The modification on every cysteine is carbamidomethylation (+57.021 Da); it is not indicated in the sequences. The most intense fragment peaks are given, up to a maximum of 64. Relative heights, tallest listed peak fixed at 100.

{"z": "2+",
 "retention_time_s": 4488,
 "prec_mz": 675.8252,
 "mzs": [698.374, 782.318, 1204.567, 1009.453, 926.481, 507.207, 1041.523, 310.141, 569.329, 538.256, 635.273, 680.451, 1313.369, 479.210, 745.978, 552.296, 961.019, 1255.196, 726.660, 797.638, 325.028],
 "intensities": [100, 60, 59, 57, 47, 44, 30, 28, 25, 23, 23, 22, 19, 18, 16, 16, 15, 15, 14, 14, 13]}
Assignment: DLINLEDLDYQ
Confidence: very high, 99%
Monoisotopic mass: 1349.6351 Da; Precursor error: +0.6 ppm; Matched intensity: 78%; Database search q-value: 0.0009; Source protein: Serine-repeat antigen protein 6 (SERA6, Q9TY96); Protein positions: 404-414; Precursor neutral mass: 1349.636 Da
What each peak is:
m/z 310.141: y2
m/z 538.256: y4
m/z 782.318: y6
m/z 1009.453: y8
m/z 569.329: b5
m/z 698.374: b6
m/z 926.481: b8
m/z 1041.523: b9
m/z 1204.567: b10
m/z 635.273: y5-H2O
m/z 552.296: b5-NH3
m/z 507.207: internal DLDY

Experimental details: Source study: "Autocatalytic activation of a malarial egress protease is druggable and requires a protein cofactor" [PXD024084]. The sample was taken from Plasmodium falciparum 3D7. Sample details: material: schizonts (in human erythrocytes); extract: anti-HA immunoprecipitate, SDS-PAGE gel band; fraction: gel band A. The peptides result from digestion with trypsin. Note that the data were acquired on Orbitrap Fusion Lumos with CID fragmentation.